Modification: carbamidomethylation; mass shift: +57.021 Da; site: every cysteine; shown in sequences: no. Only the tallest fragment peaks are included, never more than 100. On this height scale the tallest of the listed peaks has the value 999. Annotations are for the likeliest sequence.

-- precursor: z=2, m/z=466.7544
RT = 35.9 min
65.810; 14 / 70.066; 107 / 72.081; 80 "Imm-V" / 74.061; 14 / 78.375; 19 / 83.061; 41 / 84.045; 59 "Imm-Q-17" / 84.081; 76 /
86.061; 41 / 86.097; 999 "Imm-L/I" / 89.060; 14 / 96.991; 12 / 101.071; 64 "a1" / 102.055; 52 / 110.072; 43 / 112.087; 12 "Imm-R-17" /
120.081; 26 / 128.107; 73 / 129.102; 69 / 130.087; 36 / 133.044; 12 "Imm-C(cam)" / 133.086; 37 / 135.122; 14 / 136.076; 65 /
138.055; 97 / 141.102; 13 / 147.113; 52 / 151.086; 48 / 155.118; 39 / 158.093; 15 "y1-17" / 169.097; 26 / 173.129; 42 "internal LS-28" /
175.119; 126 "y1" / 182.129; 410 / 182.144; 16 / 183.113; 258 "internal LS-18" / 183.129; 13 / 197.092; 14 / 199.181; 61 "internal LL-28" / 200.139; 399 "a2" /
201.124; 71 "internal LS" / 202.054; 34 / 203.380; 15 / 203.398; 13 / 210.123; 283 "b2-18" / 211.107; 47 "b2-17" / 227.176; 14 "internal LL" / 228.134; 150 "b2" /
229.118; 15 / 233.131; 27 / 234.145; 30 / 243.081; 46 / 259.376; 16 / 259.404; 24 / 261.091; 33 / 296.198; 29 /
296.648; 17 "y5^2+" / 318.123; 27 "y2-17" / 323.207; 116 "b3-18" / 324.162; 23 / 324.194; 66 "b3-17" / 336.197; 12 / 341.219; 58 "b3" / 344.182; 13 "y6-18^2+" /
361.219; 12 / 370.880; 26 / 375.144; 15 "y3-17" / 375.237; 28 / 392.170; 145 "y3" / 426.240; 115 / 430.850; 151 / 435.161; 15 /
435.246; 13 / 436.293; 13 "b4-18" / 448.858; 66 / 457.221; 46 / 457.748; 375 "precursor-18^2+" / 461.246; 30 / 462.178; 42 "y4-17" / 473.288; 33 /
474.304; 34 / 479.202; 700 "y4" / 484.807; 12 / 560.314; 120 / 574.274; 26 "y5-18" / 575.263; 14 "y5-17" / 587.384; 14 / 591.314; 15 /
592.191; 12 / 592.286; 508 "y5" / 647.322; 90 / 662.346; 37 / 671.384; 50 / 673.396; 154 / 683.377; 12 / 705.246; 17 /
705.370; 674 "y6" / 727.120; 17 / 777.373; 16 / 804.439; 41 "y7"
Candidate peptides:
1. QVLLSGCR (prob. 99%)
Formula: C38H69N13O12S | Bond coverage: 6 of 7 | Precursor neutral mass: 931.494 Da

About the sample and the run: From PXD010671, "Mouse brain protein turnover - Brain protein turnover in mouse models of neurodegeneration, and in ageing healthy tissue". Source species: Mus musculus. Mice fed 13C6-lysine diet for 6-8 days; tissue fractionated, proteins detergent-extracted, SDS-PAGE, 16 gel slices in-gel trypsin digested; nanoLC C18 120 min gradient, Q Exactive Plus DDA HCD; SILAM turnover and label-free quantification in MaxQuant. Sample conditions: medium: heavy lysine (13C6-lysine) diet. Digested with trypsin. Tandem mass spectra were obtained by HCD.